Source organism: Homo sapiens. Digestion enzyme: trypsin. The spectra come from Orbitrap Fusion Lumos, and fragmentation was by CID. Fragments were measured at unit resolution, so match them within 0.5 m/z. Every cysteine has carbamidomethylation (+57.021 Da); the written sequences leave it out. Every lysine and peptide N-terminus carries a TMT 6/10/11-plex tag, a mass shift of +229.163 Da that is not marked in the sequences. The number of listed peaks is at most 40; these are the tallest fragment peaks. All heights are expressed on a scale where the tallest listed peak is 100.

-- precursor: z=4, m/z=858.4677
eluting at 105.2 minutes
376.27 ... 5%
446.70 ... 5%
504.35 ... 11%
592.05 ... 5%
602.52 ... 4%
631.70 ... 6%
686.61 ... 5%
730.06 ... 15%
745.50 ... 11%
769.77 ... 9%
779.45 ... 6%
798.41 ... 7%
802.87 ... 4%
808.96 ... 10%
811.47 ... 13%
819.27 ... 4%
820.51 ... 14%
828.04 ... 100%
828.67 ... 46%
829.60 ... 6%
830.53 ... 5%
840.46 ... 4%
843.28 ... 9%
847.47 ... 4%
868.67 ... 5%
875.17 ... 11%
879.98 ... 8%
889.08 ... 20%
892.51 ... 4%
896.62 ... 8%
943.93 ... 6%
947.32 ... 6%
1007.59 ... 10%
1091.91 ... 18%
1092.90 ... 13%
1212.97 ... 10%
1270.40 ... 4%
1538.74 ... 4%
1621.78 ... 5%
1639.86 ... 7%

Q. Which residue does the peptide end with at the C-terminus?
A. Lysine (K).

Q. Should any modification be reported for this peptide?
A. No modification to report.

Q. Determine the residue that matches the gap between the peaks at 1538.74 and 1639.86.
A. The gap amounts to 101.12; the matching residue is threonine (T) at residue mass 101.05.

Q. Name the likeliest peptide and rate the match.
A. VYREDDTATEETHPVSWKPEIIK
Reliability: high, 99%
Alternatives: none

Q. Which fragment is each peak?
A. 376.27 y1 +K; 602.52 y3 +II; 828.67 y5 +PE; 686.61 y7(2+) +WK; 730.06 y8(2+) +S; 828.04 y10(2+) +PV; 896.62 y11(2+) +H; 947.32 y12(2+) +T; 1212.97 y17(2+); 808.96 y17(3+); 1270.40 y18(2+) +D; 847.47 y18(3+); 892.51 b5; 446.70 b5(2+); 1007.59 b6 +D; 504.35 b6(2+); 1538.74 b11; 1639.86 b12 +T; 820.51 b12(2+); 889.08 b13(2+) +H; 868.67 b18(3+); 745.50 y15-H2O(3+); 1621.78 b12-H2O; 769.77 b11(2+) or y16-NH3(3+); 811.47 b12-H2O(2+) or y5-NH3; 829.60 y5 13C

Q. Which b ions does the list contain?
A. b5, b6, b11, b12, b13 and b18.

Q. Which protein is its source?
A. Pleiotropic regulator 1 (PLRG1, O43660), residues 488 to 510.

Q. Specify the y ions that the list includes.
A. y1, y3, y5, y7, y8, y10, y11, y12, y17 and y18.